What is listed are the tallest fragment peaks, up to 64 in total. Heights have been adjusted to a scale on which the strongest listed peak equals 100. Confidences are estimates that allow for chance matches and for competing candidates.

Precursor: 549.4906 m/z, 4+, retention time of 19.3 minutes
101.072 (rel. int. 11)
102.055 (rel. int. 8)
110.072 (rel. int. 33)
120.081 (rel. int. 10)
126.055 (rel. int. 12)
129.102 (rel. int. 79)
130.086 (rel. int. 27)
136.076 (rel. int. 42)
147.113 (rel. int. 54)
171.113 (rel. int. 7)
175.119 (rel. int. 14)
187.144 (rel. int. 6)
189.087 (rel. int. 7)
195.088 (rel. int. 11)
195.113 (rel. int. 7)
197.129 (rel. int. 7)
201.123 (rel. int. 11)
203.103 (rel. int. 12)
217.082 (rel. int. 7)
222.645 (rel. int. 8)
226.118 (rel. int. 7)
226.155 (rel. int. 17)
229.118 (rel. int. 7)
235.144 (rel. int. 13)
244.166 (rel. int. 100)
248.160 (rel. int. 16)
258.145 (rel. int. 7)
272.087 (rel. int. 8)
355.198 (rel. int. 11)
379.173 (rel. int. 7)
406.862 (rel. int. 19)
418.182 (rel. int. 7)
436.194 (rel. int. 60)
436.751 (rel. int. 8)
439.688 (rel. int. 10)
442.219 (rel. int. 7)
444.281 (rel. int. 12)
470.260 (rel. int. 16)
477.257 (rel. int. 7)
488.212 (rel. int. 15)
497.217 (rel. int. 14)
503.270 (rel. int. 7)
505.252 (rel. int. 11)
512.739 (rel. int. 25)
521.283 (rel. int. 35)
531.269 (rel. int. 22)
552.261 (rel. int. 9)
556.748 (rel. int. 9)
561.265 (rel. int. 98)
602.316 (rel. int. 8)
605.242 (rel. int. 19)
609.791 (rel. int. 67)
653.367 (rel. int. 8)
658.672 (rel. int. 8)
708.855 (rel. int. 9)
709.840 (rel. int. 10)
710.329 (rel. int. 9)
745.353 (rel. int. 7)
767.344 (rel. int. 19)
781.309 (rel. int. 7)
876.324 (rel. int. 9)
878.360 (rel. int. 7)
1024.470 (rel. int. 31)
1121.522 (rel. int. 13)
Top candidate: [+57.0215]-LC[+57.0215]SEPC[+57.0215]NRPPC[+57.0215]YVPC[+57.0215]TK
Posterior probability: 40%
Observed mass: 2193.933 Da
Fragment matches:
m/z 147.11: y1 +K
m/z 248.16: y2 +T
m/z 505.25: y4 +PC[+57.0215]
m/z 1024.47: y8
m/z 512.74: y8 2+
m/z 1121.52: y9 +P
m/z 561.27: y9 2+
m/z 171.11: b1 +[+57.0215]-L
m/z 418.18: b3 +C[+57.0215]S
m/z 129.10: y1-H2O
m/z 130.09: y1-NH3
m/z 488.21: y4-NH3
m/z 552.26: y9-H2O 2+
m/z 767.34: y12-H2O 2+
m/z 102.06: imm. E
m/z 136.08: imm. Y

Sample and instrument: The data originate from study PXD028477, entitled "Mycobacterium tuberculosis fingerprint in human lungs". The study's record names Homo sapiens and Mycobacterium tuberculosis H37Rv. Recorded for this sample: material: exhaled breath condensate; extract: total protein, trypsin digest. The digesting enzyme was trypsin. The instrument in this experiment was Q Exactive HF-X.